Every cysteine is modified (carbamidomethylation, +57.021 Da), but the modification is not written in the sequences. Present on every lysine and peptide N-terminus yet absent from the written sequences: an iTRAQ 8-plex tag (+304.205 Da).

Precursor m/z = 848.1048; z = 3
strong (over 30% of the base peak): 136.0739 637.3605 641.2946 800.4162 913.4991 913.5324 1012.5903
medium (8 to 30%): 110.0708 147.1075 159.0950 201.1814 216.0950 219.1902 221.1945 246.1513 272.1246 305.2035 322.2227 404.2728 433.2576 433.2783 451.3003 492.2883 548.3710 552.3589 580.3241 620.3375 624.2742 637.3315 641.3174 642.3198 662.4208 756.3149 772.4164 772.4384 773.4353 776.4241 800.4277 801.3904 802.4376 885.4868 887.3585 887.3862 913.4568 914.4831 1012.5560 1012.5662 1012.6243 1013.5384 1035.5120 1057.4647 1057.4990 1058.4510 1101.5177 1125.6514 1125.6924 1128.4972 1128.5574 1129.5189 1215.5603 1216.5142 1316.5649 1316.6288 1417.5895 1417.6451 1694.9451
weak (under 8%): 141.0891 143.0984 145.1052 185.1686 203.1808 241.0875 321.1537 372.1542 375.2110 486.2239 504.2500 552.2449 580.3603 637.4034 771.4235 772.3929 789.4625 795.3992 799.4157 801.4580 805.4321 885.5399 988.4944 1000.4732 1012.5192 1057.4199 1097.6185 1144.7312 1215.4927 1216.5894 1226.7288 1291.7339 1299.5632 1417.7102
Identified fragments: 246.15 y2, 504.25 y4, 641.29 y5, 321.15 y5^2+, 756.31 y6, 433.28 b1, 637.36 b3, 486.22 y4-H2O, 624.27 y5-NH3, 620.34 b3-NH3, 110.07 imm. H
Suggested sequence: QFGFIVLTTSAGIM[+15.9949]DHEEAR, probability 0.90
PTMs: oxidation on M14
Error: +3.4 ppm
Explained intensity: 15%
Bond coverage: 6 of 19
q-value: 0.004
Source protein: Small ribosomal subunit protein uS8 (RPS15A, A0ABI7XCL7)
Order not fixed by the main ion series: F2-G3, F4-M14, A19-R20

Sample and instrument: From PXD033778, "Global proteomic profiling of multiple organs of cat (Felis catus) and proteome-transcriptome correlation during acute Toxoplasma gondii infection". The sample was obtained from Felis catus. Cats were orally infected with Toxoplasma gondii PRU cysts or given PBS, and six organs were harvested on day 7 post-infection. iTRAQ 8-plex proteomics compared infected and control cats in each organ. Conditions of this sample: time: 7 days post-infection. Proteolysis: trypsin. Instrument used: TripleTOF 5600.